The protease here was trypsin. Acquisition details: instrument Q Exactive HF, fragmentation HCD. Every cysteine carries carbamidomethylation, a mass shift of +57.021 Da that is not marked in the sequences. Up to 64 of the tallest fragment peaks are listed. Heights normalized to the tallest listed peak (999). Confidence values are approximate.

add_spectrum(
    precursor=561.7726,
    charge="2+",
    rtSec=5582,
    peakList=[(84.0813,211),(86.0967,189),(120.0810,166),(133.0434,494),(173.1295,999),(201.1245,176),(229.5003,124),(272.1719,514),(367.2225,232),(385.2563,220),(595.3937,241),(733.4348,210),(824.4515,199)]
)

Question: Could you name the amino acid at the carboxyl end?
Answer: R = arginine.

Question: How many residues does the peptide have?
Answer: The peptide has 9 residues.

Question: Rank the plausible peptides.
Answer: {"SLCS[Phospho]PILPR": "confident"}

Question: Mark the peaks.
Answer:
y2 +PR 272.1719
y3 +L 385.2563
y5 +PI 595.3937
b2 +SL 201.1245
y7-H3PO4 824.4515
a2 173.1295
immonium L/I 86.0967
immonium C(cam) 133.0434

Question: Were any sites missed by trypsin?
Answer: Missed cleavages: none.

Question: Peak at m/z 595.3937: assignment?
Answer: The annotation at m/z 595.3937 is y5, which stands for the last 5 residues (PILPR), charge 1+.

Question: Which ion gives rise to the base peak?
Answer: Peak at m/z 173.1295, assigned a2: the first 2 residues (SL), charge 1+, minus CO.

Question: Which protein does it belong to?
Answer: Rho GTPase-activating protein syd-1 (syd-1, Q86NH1), residues 416 to 424.